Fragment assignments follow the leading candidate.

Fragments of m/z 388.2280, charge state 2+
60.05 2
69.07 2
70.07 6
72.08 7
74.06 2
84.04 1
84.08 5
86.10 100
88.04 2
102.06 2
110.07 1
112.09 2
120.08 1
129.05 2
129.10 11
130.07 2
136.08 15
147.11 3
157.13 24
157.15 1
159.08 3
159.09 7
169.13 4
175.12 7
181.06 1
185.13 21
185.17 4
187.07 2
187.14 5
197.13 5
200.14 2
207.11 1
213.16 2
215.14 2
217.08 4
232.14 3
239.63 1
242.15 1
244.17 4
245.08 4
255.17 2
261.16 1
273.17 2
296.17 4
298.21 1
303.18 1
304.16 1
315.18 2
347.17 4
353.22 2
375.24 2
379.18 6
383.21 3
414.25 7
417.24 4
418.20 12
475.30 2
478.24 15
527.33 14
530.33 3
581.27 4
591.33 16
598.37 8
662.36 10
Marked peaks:
  175.12 y1 +R
  232.14 y2 +G
  379.18 y3 +M(+15.99)
  478.24 y4 +V
  239.63 y4++
  591.33 y5 +I
  296.17 y5++
  662.36 y6 +A
  185.13 b2 +IA
  298.21 b3 +I
  315.18 y3-CH4SO
  414.25 y4-CH4SO
  527.33 y5-CH4SO
  598.37 y6-CH4SO
  157.13 a2
  185.17 IV-CO internal
  213.16 IV internal
  72.08 imm. V
  86.10 imm. L/I
  112.09 imm. R-NH3
Ranking:
* IAIVM(+15.99)GR (confidence 0.99)
Modifications: oxidation on M5
Calculated mass: 774.4422 Da
Mass error: -1.0 ppm
Matched intensity: 64%
Bonds covered: 6 of 6
Taxon: Bos taurus
Residues the ladder does not order: none

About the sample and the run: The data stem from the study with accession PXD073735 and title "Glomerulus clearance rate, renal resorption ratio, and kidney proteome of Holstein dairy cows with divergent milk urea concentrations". The material is from Bos taurus. The sample: strain: German Holstein; material: kidney cortex and medulla; medium: total mixed ration, 15% crude protein. Digestion: trypsin. Instrument: Q Exactive HF.